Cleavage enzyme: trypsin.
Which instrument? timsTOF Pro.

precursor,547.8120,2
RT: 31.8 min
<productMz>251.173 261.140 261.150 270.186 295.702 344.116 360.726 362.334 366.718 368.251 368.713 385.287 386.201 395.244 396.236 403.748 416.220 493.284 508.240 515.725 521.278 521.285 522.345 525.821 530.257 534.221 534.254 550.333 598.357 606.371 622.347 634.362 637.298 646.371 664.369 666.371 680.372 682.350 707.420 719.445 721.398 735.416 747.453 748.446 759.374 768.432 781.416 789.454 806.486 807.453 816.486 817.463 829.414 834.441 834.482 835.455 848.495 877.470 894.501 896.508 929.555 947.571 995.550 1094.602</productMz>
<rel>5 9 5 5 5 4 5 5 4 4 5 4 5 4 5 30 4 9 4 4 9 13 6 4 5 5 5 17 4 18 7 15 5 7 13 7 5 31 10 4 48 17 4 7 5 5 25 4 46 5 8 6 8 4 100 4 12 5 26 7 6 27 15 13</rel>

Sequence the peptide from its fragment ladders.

The neutral mass of the precursor (m/z 547.8120, 2+) is 1093.609 Da.

Reading the y ions from the C-terminus, with water plus a proton (19.018) as the start:
y2 261.140: +242.122 = a mass that would fit E + L/I, or K + N
y? 682.350: +421.210 = a stretch that the mass alone does not identify
y? 781.416: +99.066 = V
y? 894.501: +113.085 = L/I
y? 995.550: +101.049 = T
What is left from the last y ion to MH+: 99.07 = V

b series (read from the N-terminus; start 1.007, a proton):
b? 550.333: +549.326 = a stretch that the mass alone does not identify
b? 664.369: +114.036 = N
b? 721.398: +57.029 = G
b? 834.482: +113.084 = L/I
b? 947.571: +113.089 = L/I
The whole peptide (MH+ - H2O) lies 129.04 above the last b ion, matching E

The complement of y 682.350 lies 137.06 from b 550.333: H

Calculated mass 1093.613 Da; matched peptide VTLVHNGIIE. Note that the steps do not separate L from I.

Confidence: confident, 99%
Peaks accounted for:
834.482: b8
721.398: b7
806.486: a8
682.350: y6
947.571: b9
894.501: y8
781.416: y7
550.333: b5
995.550: y9
664.369: b6
261.140: y2
646.371: b6-H2O
929.555: b9-H2O
877.470: y8-NH3